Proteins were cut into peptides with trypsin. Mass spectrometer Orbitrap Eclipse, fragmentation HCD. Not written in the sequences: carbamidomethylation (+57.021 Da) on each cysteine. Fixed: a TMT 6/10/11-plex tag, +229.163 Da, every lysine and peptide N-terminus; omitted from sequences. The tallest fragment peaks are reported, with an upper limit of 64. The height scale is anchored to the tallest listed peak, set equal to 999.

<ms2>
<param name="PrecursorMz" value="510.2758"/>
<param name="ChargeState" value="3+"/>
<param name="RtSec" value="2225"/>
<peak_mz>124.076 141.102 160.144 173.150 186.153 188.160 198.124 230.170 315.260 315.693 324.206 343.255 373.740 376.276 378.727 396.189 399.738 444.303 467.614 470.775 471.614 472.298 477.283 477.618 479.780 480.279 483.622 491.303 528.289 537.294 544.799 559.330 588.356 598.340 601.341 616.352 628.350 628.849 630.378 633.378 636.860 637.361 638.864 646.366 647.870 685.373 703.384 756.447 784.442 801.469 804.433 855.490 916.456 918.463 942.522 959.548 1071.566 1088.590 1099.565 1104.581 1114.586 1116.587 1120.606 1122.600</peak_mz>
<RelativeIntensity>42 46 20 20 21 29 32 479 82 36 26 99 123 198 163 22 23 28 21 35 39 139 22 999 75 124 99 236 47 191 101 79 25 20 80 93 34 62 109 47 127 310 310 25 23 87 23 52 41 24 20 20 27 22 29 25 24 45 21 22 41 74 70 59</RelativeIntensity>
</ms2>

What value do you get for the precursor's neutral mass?
Take the m/z, subtract 1.00728, multiply what remains by 3, and you get 1527.806 Da.

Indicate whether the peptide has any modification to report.
Yes, record phosphorylation on S5.

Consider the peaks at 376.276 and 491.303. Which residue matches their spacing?
Gap of 115.027 observed, consistent with residue mass 115.027 for aspartate (D).

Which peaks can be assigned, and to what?
477.618 = parent-H3PO4³⁺, 230.170 = intact tag, 491.303 = y2, 376.276 = y1, 472.298 = b2, 480.279 = y7-H3PO4²⁺, 373.740 = y4²⁺, 630.378 = y3-NH3, 544.799 = y8-H3PO4²⁺, 343.255 = b1, 616.352 = b4, 685.373 = b5-H3PO4, 315.260 = a1, 559.330 = b3, 528.289 = b8-H3PO4²⁺, 1088.590 = y8-H3PO4, 784.442 = b6-H3PO4, 315.693 = y3-NH3²⁺, 470.775 = b7-H3PO4²⁺, 444.303 = a2, 324.206 = y3²⁺, 588.356 = a4, 959.548 = y7-H3PO4, 598.340 = b4-H2O

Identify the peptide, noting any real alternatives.
1. IESGS(ph)VRDK (very high)

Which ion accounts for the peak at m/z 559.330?
That's b3 at m/z 559.330, in other words the first 3 residues (IES), charge 1+.

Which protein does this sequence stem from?
Uncharacterized protein (PF3D7_1237900, Q8I544), residues 1144 to 1152.

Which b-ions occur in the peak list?
b1, b2, b3 and b4.

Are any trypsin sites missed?
1; cleavage was missed after R7.